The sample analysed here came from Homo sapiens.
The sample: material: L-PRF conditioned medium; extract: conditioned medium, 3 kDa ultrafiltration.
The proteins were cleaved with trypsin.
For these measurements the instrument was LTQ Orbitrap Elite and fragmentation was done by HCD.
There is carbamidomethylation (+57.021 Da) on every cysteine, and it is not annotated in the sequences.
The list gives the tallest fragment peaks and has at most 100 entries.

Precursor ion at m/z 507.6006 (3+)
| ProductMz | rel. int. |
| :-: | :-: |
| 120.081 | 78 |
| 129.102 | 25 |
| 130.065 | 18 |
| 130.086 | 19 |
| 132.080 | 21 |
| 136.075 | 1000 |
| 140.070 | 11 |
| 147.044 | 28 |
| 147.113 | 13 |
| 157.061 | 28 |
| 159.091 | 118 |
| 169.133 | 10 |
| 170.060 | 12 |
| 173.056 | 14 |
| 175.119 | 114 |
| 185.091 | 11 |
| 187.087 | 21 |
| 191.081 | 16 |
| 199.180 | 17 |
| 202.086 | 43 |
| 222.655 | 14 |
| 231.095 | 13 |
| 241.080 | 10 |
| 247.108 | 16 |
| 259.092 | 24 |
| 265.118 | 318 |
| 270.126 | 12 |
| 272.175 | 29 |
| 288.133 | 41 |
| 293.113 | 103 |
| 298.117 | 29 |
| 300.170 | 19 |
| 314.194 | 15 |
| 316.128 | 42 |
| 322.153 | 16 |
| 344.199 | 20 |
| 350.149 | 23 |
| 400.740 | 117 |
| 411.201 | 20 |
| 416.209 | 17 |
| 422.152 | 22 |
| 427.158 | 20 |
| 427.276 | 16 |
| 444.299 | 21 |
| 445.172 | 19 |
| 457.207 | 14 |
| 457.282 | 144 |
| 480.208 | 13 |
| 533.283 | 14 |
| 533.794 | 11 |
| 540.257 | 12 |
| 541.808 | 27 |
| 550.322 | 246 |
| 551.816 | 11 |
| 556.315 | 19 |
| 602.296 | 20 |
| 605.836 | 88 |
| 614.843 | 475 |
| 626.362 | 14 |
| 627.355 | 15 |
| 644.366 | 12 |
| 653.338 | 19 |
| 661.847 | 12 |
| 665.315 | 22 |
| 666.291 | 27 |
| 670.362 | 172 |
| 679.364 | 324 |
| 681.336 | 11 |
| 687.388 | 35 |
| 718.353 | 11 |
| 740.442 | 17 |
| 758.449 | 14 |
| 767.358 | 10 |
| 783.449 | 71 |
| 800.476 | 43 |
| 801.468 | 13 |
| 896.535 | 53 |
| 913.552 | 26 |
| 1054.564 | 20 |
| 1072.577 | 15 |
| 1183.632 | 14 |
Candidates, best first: {"YEEWLLNEIRR": 0.99}
PTMs: none | Calculated monoisotopic mass: 1519.7783 Da | Mass error: +1.1 ppm | Share of listed intensity explained: 82% | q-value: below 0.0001 | Termini: one end was not made by the enzyme | Order not fixed by the main ion series: N7-E8, I9-R10
Assignments: 136.075 Y immonium; 159.091 W immonium; 175.119 y1; 222.655 y3 2+; 231.095 int EE-CO; 241.080 int EE-H2O; 259.092 int EE; 265.118 a2; 272.175 int WL-CO; 288.133 int EW-CO; 293.113 b2; 298.117 int EW-H2O; 300.170 int WL; 314.194 y2-NH3; 316.128 int EW; 344.199 y5 2+; 400.740 y6 2+; 422.152 b3; 427.158 int EEW-H2O; 427.276 y3-NH3; 444.299 y3; 445.172 int EEW; 457.282 y7 2+; 541.808 y8-NH3 2+; 550.322 y8 2+; 556.315 y4-NH3; 605.836 y9-H2O 2+; 614.843 y9 2+; 670.362 y5-NH3; 679.364 y10 2+; 687.388 y5; 783.449 y6-NH3; 800.476 y6; 896.535 y7-NH3; 913.552 y7